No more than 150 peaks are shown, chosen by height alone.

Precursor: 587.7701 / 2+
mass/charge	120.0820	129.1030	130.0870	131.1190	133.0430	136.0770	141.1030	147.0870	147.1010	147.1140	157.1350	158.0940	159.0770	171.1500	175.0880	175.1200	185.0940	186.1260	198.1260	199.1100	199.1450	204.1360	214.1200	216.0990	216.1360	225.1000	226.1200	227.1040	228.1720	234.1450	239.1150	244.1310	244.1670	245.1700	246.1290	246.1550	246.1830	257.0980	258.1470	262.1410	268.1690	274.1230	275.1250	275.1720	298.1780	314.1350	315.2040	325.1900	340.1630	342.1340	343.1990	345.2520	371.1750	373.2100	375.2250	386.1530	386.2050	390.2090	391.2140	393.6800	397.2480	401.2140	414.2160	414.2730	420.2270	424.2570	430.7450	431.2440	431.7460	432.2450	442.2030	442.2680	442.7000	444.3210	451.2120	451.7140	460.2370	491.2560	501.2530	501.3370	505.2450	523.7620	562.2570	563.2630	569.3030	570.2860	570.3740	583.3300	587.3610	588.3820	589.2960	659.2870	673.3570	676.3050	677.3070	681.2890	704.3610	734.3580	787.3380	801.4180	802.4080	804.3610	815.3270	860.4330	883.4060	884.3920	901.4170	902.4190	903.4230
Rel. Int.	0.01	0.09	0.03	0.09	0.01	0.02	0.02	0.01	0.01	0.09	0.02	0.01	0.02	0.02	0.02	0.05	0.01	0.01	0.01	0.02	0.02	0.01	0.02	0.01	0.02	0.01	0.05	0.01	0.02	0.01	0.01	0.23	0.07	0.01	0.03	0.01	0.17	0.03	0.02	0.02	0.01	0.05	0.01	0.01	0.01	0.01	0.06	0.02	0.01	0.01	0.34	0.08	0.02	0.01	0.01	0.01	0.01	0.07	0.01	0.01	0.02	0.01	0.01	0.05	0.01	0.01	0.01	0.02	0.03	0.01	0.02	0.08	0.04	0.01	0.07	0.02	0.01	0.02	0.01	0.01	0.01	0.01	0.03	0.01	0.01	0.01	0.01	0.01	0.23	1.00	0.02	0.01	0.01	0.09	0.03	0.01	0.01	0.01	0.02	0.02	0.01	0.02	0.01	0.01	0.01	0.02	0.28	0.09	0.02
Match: LC[Carbamidomethyl]PQNGDGSAR
Match confidence: very high, 99%
Modifications: carbamidomethylation on C2
Precursor mass error: +5.1 ppm
Measured neutral mass: 1173.526 Da
Residues the ladder does not order: L1-C2, G8-S9
Ion assignments: imm. C(cam) 133.0430, y1-NH3 158.0940, y1 175.1200, internal-GSA 216.0990, a2 246.1290, y2 246.1550, b2 274.1230, b2 M+1 275.1250, internal-PQN 340.1630, b3 371.1750, internal-C[Carbamidomethyl]PQ 386.1530, y4 390.2090, y4 M+1 391.2140, y8-H2O++ 393.6800, y9-H2O++ 442.2030, y9-NH3++ 442.7000, y9++ 451.2120, y9++ M+1 451.7140, y5 505.2450, y6 562.2570, y6 M+1 563.2630, y7-NH3 659.2870, y7 676.3050, y7 M+1 677.3070, y8-NH3 787.3380, y8 804.3610, y9-H2O 883.4060, y9-NH3 884.3920, y9 901.4170, y9 M+1 902.4190, y9 M+2 903.4230

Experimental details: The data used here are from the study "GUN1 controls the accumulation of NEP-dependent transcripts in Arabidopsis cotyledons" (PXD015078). The material is from Arabidopsis thaliana. Sample conditions: strain: Col-0; genotype: wild type; material: seedlings (cotyledons); treatment: lincomycin; time: 6 days after sowing; extract: soluble protein fraction. Proteolysis was carried out with trypsin. Note that the instrument was Q Exactive.